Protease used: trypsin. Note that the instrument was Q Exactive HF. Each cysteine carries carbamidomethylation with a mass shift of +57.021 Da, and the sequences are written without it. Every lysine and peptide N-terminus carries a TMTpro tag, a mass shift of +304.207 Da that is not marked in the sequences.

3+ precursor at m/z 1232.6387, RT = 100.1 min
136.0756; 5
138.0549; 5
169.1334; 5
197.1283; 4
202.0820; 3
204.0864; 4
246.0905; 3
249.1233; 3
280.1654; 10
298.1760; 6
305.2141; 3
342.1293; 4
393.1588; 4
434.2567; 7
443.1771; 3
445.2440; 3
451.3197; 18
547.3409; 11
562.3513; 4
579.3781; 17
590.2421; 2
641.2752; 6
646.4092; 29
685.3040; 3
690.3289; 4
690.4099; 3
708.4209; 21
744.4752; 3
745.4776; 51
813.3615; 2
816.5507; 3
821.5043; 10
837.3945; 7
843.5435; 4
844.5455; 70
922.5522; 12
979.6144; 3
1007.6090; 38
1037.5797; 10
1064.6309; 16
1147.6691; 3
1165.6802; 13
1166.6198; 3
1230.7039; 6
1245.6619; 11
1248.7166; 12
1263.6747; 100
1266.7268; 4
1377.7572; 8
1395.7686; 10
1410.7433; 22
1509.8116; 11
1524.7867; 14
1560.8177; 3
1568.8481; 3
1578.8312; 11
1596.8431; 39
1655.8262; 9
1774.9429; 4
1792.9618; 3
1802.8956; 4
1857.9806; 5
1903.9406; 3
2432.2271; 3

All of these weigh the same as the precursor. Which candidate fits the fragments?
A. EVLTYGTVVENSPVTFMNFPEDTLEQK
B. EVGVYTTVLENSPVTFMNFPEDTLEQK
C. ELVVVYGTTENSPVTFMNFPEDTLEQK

C: ELVVVYGTTENSPVTFMNFPEDTLEQK. Matches (b and y ions) = 20 for A, 19 for B and 26 for C.

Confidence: 99%
Ion assignments:
451.3197: y(1) +K
579.3781: y(2) +Q
708.4209: y(3) +E
821.5043: y(4) +L
922.5522: y(5) +T
1037.5797: y(6) +D
1166.6198: y(7) +E
1263.6747: y(8) +P
1410.7433: y(9) +F
1524.7867: y(10) +N
1655.8262: y(11) +M
1802.8956: y(12) +F
1903.9406: y(13) +T
434.2567: b(1) +E
547.3409: b(2) +L
646.4092: b(3) +V
745.4776: b(4) +V
844.5455: b(5) +V
1007.6090: b(6) +Y
1064.6309: b(7) +G
1165.6802: b(8) +T
1266.7268: b(9) +T
1395.7686: b(10) +E
1509.8116: b(11) +N
1596.8431: b(12) +S
1792.9618: b(14) +PV
562.3513: y(2)-NH3
690.4099: y(3)-H2O
1245.6619: y(8)-H2O
1147.6691: b(8)-H2O
1248.7166: b(9)-H2O
1377.7572: b(10)-H2O
1578.8312: b(12)-H2O
1774.9429: b(14)-H2O
816.5507: a(5)
979.6144: a(6)
1568.8481: a(12)
169.1334: int(PV-CO)
197.1283: int(PV)
202.0820: int(NS)
246.0905: int(MN)
249.1233: int(TF)
280.1654: int(PVT-H2O)
298.1760: int(PVT)
342.1293: int(PED)
393.1588: int(FMN)
443.1771: int(PEDT)
445.2440: int(PVTF)
685.3040: int(PEDTLE)
690.3289: int(PVTFMN)
136.0756: imm(Y)
305.2141: whole tag